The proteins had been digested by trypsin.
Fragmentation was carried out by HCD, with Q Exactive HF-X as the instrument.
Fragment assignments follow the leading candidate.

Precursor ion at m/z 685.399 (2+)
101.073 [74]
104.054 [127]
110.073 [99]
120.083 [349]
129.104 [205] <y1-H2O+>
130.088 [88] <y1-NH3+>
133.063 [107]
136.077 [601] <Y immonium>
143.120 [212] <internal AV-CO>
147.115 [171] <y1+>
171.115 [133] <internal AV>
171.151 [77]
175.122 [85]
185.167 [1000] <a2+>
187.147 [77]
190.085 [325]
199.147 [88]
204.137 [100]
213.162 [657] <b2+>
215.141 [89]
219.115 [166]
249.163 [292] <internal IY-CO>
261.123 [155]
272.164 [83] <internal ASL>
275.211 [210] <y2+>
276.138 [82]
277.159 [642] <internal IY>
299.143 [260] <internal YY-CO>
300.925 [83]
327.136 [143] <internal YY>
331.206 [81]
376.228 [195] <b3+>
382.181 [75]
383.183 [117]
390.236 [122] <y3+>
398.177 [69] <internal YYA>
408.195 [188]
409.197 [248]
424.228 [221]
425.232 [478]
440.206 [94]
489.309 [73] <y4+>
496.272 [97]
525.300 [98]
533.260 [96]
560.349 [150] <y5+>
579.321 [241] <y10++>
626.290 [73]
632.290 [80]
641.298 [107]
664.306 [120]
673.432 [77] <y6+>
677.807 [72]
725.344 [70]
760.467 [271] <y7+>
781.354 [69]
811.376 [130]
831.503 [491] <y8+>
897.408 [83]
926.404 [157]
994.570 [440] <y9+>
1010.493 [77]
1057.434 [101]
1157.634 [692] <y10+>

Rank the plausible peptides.
VIYYASLAVDKK, probability 99%

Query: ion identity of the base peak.
It is a2+ at m/z 185.167: the first 2 residues (VI), charge 1+, minus CO.